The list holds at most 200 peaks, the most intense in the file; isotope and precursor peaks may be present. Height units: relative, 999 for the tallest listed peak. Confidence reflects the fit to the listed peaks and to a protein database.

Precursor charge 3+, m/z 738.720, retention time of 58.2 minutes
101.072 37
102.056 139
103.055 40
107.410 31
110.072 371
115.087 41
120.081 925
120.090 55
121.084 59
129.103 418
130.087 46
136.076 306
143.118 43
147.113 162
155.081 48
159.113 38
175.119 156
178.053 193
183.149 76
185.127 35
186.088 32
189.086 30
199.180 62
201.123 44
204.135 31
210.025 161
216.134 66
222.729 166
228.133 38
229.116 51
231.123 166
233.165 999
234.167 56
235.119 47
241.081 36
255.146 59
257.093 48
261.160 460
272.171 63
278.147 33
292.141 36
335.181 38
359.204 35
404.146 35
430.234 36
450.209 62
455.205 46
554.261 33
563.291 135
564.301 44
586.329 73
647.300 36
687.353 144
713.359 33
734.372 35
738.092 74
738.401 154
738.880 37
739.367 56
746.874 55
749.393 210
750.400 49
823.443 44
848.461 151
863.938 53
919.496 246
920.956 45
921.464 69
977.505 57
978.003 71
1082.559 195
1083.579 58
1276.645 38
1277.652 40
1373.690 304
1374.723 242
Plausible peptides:
  LFLDSKHPGHYAVYNLSPR [very strong, 99%]
PTMs: none | Backbone bonds with an ion: 12 of 18 | Measured neutral mass: 2213.138 Da
What each peak is:
ion	m/z
imm(H)	110.072
imm(F)	120.081
imm(F) 13C	121.084
imm(Y)	136.076
int PG	155.081
y1	175.119
int LS	201.123
int SK	216.134
y4-NH3++	228.133
int LD	229.116
a2	233.165
a2 13C	234.167
int HP	235.119
y2-NH3	255.146
b2	261.160
y2	272.171
int HPG	292.141
y3	359.204
int PGHY	455.205
y5	586.329
y12++	687.353
y13-H2O++	746.874
y6	749.393
y6 13C	750.400
b7-H2O	823.443
y7	848.461
y8	919.496
y16++	920.956
y16++ 13C	921.464
y17++	977.505
y17++ 13C	978.003
y9	1082.559
y11	1276.645
b11-H2O	1277.652
y12	1373.690

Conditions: Sample organism: Homo sapiens. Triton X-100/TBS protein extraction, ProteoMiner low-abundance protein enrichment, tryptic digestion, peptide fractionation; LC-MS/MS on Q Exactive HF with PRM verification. Conditions of this sample: material: colon tissue; method: LC-MS/MS, Q Exactive HF. Proteins were proteolysed with trypsin. Fragmentation | HCD.